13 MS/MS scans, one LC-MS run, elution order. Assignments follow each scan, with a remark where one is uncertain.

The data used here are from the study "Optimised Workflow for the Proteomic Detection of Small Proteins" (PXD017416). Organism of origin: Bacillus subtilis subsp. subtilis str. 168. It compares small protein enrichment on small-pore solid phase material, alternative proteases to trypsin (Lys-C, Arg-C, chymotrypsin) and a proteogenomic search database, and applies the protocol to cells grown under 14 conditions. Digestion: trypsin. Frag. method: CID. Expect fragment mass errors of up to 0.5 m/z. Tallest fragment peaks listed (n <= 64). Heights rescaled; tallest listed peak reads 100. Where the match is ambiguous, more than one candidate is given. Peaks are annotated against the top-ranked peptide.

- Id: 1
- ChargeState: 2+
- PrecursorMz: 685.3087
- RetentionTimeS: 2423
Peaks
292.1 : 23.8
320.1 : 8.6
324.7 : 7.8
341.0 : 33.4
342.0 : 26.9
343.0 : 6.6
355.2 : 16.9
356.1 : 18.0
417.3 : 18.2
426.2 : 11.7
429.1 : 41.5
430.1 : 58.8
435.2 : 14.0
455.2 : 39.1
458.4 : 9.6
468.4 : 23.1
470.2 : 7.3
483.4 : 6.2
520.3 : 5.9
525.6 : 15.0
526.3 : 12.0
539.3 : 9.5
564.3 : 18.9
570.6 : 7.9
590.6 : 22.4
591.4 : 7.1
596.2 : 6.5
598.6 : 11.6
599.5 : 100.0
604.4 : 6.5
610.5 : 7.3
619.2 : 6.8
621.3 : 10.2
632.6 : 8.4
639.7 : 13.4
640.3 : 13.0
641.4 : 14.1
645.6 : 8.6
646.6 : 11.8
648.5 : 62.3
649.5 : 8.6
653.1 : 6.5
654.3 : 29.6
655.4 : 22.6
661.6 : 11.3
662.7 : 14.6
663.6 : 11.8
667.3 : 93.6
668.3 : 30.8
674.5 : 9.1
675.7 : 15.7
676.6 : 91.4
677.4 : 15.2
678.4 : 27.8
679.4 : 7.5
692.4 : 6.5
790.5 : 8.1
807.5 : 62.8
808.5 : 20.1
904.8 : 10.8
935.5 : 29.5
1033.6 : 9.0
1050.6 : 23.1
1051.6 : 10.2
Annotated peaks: y3 at 417.3, y4 at 564.3, y5 at 678.4, y6 at 807.5, y7 at 935.5, y8 at 1050.6, y9++ at 599.5, b2 at 320.1, b3 at 435.2, b5 at 692.4, a2 at 292.1, y7++ or b7-H2O++ at 468.4, precursor-H2O++ at 676.6, y5 M+1 at 679.4, y6 M+1 at 808.5, y8 M+1 at 1051.6
Candidate peptides: {"(cam)-DFDKENFQNR": 0.85, "D(cam)FDKENFQNR": 0.05}
Too few site-determining ions to place the modification firmly.

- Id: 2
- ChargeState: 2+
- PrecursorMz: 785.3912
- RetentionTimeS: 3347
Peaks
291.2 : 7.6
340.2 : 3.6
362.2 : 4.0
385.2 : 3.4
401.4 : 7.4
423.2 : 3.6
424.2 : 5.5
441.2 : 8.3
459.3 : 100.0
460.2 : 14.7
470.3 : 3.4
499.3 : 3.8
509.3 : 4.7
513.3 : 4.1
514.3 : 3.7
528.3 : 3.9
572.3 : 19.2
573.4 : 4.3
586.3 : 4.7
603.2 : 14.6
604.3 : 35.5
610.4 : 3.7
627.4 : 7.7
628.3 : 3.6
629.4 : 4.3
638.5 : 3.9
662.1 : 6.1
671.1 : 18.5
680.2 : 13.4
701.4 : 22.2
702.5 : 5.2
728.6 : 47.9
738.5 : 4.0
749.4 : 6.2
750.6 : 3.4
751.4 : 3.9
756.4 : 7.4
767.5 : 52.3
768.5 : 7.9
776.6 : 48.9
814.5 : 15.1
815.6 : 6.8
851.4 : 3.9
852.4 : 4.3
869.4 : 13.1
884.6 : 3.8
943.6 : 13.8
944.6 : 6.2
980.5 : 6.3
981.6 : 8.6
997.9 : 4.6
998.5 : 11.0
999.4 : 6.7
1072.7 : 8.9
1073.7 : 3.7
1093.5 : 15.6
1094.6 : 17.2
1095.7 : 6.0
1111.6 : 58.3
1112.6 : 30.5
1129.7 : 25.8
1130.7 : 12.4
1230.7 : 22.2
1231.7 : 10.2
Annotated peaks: nothing assigned
Candidate peptides: unidentified

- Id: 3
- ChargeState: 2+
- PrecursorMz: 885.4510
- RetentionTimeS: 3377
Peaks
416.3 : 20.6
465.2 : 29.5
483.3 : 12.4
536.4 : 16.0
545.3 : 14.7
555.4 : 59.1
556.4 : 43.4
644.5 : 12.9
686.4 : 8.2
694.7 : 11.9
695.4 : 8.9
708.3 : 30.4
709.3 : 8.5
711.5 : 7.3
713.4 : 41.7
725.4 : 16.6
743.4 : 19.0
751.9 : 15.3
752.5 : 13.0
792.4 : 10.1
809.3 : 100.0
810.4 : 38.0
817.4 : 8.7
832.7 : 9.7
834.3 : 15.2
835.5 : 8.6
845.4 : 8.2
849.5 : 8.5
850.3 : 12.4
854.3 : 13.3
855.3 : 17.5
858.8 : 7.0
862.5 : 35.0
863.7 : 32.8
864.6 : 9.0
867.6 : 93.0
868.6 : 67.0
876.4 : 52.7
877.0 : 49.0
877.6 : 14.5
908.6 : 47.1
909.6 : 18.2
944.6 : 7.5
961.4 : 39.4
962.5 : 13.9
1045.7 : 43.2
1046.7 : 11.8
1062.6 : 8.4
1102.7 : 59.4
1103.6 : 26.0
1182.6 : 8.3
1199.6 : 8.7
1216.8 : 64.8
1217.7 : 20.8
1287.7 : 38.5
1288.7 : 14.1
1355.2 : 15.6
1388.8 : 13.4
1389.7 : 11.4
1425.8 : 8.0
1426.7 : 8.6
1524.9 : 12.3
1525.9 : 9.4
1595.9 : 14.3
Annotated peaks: y4 at 416.3, y5 at 545.3, y6 at 708.3, y7 at 809.3, y8 at 908.6, y9 at 1045.7, y10 at 1102.7, y11 at 1216.8, y12 at 1287.7, y12++ at 644.5, y13 at 1388.8, y14++ at 751.9, b5 at 483.3, b8 at 725.4, b9 at 862.5, b10 at 961.4, b11 at 1062.6, b14 at 1425.8, b14++ at 713.4, b15 at 1524.9, b16 at 1595.9, y7-NH3 at 792.4, y11-NH3 at 1199.6, b5-H2O at 465.2, b6-H2O at 536.4, b9-NH3 at 845.4, b10-NH3 at 944.6, precursor-H2O++ at 876.4, y6 M+1 at 709.3, y7 M+1 at 810.4, y8 M+1 at 909.6, b10 M+1 at 962.5, y9 M+1 at 1046.7, y10 M+1 at 1103.6, y11 M+1 at 1217.7, y12 M+1 at 1288.7, y13 M+1 at 1389.7, b14 M+1 at 1426.7, b15 M+1 at 1525.9
Candidate peptides: {"(+26)-AGLNTANGHVTYEAVAR": 0.55}

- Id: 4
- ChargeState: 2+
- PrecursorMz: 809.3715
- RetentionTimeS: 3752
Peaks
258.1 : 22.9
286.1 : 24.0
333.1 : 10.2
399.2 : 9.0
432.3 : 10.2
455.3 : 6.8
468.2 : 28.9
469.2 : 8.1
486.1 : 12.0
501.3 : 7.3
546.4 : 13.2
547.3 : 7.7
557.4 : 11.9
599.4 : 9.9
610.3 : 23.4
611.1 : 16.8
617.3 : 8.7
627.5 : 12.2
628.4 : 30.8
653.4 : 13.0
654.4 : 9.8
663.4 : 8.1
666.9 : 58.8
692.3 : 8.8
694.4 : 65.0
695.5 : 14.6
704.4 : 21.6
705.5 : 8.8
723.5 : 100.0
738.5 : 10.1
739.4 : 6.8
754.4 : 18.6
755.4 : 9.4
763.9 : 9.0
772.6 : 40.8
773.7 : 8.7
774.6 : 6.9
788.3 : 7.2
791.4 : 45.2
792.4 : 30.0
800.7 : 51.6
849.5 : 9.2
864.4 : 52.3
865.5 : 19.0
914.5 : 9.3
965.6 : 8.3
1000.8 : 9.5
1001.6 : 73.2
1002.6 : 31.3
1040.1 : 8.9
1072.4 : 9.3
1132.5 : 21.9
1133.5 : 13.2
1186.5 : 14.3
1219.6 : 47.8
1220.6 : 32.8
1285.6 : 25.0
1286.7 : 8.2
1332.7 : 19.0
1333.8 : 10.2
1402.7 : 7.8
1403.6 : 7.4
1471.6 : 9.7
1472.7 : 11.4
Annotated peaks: y3 at 333.1, y4 at 432.3, y5 at 546.4, y7 at 704.4, y8 at 864.4, y9 at 1001.6, y10 at 1132.5, y11 at 1219.6, y11++ at 610.3, y12 at 1332.7, y12++ at 666.9, y13++ at 723.5, b2 at 286.1, b3 at 399.2, b6 at 754.4, b7 at 914.5, b9 at 1072.4, b10 at 1186.5, b11 at 1285.6, b13 at 1471.6, b4-H2O at 468.2, a2 or y2-H2O at 258.1, y6-H2O or b5-H2O at 599.4, b5 or y6 at 617.3, precursor-H2O++ at 800.7, b4-H2O M+1 at 469.2, y7 M+1 at 705.5, b6 M+1 at 755.4, y8 M+1 at 865.5, y9 M+1 at 1002.6, y10 M+1 at 1133.5, y11 M+1 at 1220.6, b11 M+1 at 1286.7, y12 M+1 at 1333.8
Candidate peptides: {"(cam)-DILSMHC(cam)SANVGEK": 0.85}

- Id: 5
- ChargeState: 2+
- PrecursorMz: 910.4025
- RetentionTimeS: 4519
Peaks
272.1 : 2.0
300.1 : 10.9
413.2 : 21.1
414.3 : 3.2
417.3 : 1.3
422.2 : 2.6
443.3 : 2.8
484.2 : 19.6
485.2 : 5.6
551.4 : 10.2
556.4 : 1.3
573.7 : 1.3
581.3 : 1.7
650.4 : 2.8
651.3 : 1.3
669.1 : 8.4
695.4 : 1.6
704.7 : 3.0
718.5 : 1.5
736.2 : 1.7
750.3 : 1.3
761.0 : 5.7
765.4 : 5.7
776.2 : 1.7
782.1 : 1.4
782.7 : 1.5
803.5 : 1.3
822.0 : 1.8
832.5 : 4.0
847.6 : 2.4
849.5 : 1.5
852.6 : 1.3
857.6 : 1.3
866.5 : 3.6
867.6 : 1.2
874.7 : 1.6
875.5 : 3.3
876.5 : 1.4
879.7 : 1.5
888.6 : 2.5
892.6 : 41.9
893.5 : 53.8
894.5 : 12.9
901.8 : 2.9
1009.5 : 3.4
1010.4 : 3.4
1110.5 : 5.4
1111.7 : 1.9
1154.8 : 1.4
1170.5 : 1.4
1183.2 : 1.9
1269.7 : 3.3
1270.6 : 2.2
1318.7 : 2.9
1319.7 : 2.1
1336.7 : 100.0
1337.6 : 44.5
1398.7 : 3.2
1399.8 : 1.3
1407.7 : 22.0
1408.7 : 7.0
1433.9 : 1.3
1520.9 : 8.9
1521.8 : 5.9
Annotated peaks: y3 at 422.2, y4 at 551.4, y5 at 650.4, y6 at 765.4, y7 at 894.5, y8 at 1009.5, y9 at 1110.5, y11 at 1336.7, y11++ at 669.1, y12 at 1407.7, y12++ at 704.7, y13 at 1520.9, y13++ at 761.0, b2 at 300.1, b3 at 413.2, b4 at 484.2, b11 at 1269.7, b12 at 1398.7, y11-H2O at 1318.7, b3 M+1 at 414.3, b4 M+1 at 485.2, y5 M+1 at 651.3, y9 M+1 at 1111.7, b11 M+1 at 1270.6, y11 M+1 at 1337.6, b12 M+1 at 1399.8, y12 M+1 at 1408.7, y13 M+1 at 1521.8
Candidate peptides: {"(cam)-IELAPETDEDVESC(cam)R": 0.70}

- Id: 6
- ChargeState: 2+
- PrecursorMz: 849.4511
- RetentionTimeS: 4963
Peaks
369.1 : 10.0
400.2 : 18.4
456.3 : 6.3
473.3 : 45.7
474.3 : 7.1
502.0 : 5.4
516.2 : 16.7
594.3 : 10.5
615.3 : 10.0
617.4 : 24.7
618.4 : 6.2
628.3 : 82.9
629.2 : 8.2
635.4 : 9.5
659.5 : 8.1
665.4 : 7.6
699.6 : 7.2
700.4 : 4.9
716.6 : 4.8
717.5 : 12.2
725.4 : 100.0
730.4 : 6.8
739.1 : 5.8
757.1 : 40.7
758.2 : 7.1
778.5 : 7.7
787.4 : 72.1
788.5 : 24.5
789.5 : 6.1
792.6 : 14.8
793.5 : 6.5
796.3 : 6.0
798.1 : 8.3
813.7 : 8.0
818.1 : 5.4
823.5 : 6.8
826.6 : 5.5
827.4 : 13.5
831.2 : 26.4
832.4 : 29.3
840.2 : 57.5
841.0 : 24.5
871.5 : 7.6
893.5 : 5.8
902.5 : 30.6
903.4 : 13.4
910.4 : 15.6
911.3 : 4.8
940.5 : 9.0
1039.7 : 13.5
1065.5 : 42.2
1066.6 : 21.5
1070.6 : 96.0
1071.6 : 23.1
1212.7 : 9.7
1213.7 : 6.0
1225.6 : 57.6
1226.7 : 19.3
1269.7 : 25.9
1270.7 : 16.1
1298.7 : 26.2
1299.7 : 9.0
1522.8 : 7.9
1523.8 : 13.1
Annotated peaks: y4 at 473.3, y6 at 659.5, y8 at 871.5, y10 at 1070.6, y12 at 1298.7, b3 at 400.2, b5 at 628.3, b7 at 827.4, b8 at 940.5, b9 at 1039.7, b11 at 1225.6, b14 at 1523.8, y4-NH3 at 456.3, precursor-H2O++ at 840.2, y4 M+1 at 474.3, b5 M+1 at 629.2, y10 M+1 at 1071.6, b11 M+1 at 1226.7, y12 M+1 at 1299.7
Candidate peptides: {"(cam)-RADLDAQLVADNIAR": 0.25, "RAD(cam)LDAQLVADNIAR": 0.25}
Too few site-determining ions to place the modification firmly.

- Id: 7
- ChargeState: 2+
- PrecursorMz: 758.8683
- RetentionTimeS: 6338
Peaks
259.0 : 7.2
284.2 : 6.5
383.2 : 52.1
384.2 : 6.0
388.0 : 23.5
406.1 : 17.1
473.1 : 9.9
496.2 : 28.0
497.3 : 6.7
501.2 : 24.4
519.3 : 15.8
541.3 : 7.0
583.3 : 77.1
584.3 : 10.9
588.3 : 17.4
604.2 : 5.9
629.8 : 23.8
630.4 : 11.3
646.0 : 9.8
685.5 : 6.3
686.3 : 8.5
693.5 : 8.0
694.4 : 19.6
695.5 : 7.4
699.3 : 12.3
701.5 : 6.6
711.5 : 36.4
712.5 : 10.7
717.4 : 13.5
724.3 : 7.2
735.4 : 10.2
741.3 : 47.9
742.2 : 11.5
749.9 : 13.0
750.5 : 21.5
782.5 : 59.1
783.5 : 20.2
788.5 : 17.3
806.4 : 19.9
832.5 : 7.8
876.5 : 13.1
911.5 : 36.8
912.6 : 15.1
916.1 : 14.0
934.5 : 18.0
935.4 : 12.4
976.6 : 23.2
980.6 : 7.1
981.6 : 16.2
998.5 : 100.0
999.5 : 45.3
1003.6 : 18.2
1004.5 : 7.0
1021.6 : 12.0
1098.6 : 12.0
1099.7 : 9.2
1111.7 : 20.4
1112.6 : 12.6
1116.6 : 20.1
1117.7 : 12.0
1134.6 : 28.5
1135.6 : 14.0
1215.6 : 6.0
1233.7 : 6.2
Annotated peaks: y2 at 284.2, y3 at 383.2, y5 at 583.3, y6 at 711.5, y7 at 782.5, y8 at 911.5, y9 at 998.5, y10 at 1111.7, y11++ at 629.8, b3 at 406.1, b4 at 519.3, b6 at 735.4, b7 at 806.4, b8 at 934.5, b9 at 1021.6, b10 at 1134.6, b11 at 1233.7, y6-H2O at 693.5, y9-H2O at 980.6, y12-H2O++ at 685.5, b4-H2O at 501.2, b5-H2O at 588.3, b6-H2O at 717.4, b7-H2O at 788.5, b9-H2O at 1003.6, b10-H2O at 1116.6, b11-H2O at 1215.6, y6-NH3 or y12++ at 694.4, precursor-H2O++ at 749.9, y3 M+1 at 384.2, y5 M+1 at 584.3, y6 M+1 at 712.5, y7 M+1 at 783.5, y8 M+1 at 912.6, b8 M+1 at 935.4, y9 M+1 at 999.5, y10 M+1 at 1112.6, b10-H2O M+1 at 1117.7, b10 M+1 at 1135.6
Candidate peptides: {"EEFLSEAQSLVQH": 0.99}

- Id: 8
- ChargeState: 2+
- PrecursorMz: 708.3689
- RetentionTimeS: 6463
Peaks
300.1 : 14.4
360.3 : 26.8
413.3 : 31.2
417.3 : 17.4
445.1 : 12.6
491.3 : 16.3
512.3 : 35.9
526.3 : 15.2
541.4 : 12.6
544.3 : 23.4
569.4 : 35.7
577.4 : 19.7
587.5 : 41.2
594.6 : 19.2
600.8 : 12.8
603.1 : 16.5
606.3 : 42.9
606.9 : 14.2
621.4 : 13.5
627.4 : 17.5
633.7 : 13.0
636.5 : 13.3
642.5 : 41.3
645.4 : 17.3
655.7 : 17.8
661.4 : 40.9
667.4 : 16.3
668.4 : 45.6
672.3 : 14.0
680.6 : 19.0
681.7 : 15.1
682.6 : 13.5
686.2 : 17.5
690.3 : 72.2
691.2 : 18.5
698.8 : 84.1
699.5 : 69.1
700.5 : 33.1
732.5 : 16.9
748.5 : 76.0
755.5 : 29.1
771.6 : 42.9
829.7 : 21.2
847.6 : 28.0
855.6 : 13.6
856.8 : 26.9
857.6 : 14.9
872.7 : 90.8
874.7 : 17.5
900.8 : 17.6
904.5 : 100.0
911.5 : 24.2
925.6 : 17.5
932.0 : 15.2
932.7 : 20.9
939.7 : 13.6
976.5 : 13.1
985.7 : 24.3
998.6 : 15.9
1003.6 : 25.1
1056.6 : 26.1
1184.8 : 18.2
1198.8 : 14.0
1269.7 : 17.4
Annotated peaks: y4 at 360.3, y5 at 491.3, y7 at 661.4, y8 at 748.5, y9 at 847.6, y10 at 904.5, y11 at 1003.6, b3 at 300.1, b4 at 413.3, b5 at 512.3, b6 at 569.4, b7 at 668.4, b8 at 755.5, b10 at 925.6, b11 at 1056.6, b13 at 1184.8, a6 at 541.4, precursor-H2O++ at 699.5
Candidate peptides: {"(+26)-SGEIVGVSGLMGAGR": 0.90}

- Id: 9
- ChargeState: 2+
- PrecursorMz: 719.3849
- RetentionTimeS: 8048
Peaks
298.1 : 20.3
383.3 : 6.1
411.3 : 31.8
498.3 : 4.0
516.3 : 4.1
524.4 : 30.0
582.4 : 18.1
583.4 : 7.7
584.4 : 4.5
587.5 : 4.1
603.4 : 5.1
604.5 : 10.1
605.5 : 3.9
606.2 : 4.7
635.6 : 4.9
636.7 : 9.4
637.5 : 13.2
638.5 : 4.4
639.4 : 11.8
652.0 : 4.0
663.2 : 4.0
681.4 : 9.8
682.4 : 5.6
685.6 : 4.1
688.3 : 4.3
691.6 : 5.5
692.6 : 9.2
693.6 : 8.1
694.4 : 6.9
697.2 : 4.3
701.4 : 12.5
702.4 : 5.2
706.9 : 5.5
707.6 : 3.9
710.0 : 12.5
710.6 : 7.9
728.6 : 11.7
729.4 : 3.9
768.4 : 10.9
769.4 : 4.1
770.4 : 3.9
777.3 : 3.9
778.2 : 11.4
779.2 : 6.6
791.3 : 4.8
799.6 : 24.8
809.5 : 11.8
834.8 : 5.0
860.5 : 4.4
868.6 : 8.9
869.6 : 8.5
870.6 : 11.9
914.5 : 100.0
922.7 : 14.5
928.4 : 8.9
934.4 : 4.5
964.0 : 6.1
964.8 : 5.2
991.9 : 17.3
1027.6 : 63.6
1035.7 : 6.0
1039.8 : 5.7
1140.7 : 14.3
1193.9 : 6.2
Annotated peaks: y7 at 799.6, y8 at 914.5, y9 at 1027.6, y10 at 1140.7, b3 at 298.1, b4 at 411.3, b5 at 524.4, b6 at 639.4, a4 at 383.3, precursor-H2O++ at 710.6
Candidate peptides: {"(+26)-TGLLIDPYFSGTK": 0.40}

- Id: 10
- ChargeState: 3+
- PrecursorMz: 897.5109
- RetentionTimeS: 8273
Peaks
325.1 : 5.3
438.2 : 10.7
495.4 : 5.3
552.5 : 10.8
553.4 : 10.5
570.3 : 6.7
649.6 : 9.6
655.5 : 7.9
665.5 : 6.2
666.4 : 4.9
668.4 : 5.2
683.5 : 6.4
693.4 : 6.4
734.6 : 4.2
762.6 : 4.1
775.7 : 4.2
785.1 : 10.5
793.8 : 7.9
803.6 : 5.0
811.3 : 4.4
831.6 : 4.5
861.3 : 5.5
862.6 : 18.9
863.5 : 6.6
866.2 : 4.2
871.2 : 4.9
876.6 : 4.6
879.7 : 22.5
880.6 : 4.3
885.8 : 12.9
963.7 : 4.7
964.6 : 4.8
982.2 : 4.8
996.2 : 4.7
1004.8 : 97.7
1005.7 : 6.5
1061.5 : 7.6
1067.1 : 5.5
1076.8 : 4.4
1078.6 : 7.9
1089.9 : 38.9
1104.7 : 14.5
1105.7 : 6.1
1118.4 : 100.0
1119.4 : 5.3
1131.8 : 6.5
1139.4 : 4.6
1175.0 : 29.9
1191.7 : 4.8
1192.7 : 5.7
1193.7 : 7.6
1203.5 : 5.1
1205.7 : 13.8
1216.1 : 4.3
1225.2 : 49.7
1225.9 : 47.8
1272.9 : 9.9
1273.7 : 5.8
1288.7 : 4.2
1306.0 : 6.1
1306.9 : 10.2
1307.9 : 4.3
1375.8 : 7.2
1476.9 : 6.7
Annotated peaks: nothing assigned
Candidate peptides: unknown

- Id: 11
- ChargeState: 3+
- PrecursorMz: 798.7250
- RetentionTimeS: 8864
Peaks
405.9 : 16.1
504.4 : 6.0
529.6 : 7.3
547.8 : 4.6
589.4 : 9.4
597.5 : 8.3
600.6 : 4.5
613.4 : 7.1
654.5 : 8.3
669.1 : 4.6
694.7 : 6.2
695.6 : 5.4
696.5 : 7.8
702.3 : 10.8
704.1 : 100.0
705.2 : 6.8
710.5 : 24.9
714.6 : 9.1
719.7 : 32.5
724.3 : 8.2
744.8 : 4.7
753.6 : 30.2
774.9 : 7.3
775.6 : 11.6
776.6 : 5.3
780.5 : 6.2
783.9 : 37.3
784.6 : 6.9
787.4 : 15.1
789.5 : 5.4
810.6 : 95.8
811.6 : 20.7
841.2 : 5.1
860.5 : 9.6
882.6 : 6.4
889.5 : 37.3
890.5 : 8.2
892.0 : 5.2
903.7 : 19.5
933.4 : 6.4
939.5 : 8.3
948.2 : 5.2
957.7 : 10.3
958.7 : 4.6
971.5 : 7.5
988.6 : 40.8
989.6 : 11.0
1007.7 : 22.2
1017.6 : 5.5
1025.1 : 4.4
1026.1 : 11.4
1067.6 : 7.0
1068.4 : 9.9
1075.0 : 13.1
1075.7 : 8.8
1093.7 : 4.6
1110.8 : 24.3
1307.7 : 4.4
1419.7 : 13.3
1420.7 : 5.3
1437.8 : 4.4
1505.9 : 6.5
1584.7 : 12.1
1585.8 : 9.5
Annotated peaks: y6 at 775.6, y7 at 889.5, y8 at 988.6, y11++ at 694.7, b5 at 702.3, b6 at 789.5, b7 at 860.5, b8 at 1007.7, b8++ at 504.4, b9++ at 597.5, b10 at 1307.7, b10++ at 654.5, b11++ at 704.1, b12 at 1505.9, b12++ at 753.6, b13++ at 810.6, b17++ at 1075.0, b18++ at 1110.8, y8-NH3 at 971.5, y5 or b4 at 589.4, y15++ or b14++ at 903.7, y6 M+1 at 776.6, y7 M+1 at 890.5, y8 M+1 at 989.6
Candidate peptides: {"(cam)-RPDYISAFWNVVNWDEVAR": 0.50, "RPD(cam)YISAFWNVVNWDEVAR": 0.05}
Too few site-determining ions to place the modification firmly.

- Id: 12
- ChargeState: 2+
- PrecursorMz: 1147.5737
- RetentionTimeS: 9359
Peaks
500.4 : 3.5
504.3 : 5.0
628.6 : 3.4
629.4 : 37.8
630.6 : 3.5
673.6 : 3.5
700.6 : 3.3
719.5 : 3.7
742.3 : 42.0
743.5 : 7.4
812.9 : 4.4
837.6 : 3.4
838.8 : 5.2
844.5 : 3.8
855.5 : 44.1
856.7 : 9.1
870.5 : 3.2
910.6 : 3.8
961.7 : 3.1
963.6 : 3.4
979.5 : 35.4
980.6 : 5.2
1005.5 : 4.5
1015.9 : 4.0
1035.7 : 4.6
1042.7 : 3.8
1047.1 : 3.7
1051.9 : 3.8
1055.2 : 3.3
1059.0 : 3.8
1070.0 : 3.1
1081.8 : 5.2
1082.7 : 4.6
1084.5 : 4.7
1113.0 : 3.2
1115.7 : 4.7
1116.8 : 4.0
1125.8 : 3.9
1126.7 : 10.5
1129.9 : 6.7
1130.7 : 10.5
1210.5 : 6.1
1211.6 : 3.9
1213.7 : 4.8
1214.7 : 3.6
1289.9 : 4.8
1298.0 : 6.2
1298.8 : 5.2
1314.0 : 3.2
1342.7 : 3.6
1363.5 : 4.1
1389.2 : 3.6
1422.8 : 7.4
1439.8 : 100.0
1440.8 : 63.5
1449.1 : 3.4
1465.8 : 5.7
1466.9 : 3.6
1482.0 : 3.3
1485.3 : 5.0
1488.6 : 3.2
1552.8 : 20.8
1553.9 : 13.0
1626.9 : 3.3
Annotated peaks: y6 at 719.5, y8 at 979.5, y9 at 1126.7, y10 at 1213.7, y11 at 1342.7, y12 at 1439.8, y13 at 1552.8, b4 at 500.4, b5 at 629.4, b6 at 742.3, b7 at 855.5, b9 at 1081.8, y12-NH3 at 1422.8, b7-H2O at 837.6, b5 M+1 at 630.6, b6 M+1 at 743.5, b7 M+1 at 856.7, y8 M+1 at 980.6, y10 M+1 at 1214.7, y12 M+1 at 1440.8, y13 M+1 at 1553.9
Candidate peptides: {"(+26)-LVFNEILPESFPYMNEPTK": 0.90}

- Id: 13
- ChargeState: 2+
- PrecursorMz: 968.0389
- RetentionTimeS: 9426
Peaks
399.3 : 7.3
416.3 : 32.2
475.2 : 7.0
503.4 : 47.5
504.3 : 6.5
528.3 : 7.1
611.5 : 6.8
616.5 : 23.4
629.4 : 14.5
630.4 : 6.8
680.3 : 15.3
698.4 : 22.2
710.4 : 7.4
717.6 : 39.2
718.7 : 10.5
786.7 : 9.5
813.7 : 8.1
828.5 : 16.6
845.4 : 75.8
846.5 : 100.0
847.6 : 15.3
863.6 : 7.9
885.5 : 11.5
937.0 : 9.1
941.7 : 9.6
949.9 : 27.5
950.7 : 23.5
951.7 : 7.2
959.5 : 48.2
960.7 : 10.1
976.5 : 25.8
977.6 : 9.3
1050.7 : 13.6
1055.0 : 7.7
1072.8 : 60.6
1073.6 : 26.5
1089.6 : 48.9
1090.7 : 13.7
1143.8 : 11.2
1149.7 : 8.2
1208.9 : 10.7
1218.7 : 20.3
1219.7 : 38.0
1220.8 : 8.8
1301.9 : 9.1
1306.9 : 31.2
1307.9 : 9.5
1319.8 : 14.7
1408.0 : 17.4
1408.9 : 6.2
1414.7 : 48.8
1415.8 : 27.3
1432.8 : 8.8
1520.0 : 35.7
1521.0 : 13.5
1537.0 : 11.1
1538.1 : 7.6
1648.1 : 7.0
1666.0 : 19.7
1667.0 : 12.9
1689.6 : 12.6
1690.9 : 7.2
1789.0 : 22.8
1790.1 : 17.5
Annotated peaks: y4 at 416.3, y5 at 503.4, y6 at 616.5, y7 at 717.6, y8 at 846.5, y10 at 1072.8, y11 at 1219.7, y12 at 1306.9, y13 at 1408.0, y14 at 1537.0, y15 at 1666.0, b4 at 528.3, b5 at 629.4, b7 at 863.6, b8 at 976.5, b9 at 1089.6, b10 at 1218.7, b11 at 1319.8, b12 at 1432.8, b13 at 1520.0, b16 at 1789.0, y8-H2O at 828.5, y9-H2O at 941.7, y15-H2O at 1648.1, b5-H2O at 611.5, b6-H2O at 698.4, b7-H2O at 845.4, y5 M+1 at 504.3, b5 M+1 at 630.4, y7 M+1 at 718.7, y8 M+1 at 847.6, b8 M+1 at 977.6, y10 M+1 at 1073.6, b9 M+1 at 1090.7, y11 M+1 at 1220.8, y12 M+1 at 1307.9, y13 M+1 at 1408.9, b13 M+1 at 1521.0, y14 M+1 at 1538.1, y15 M+1 at 1667.0, b16 M+1 at 1790.1
Candidate peptides: {"(cam)-LVEETSFLIETLSGLVK": 0.75}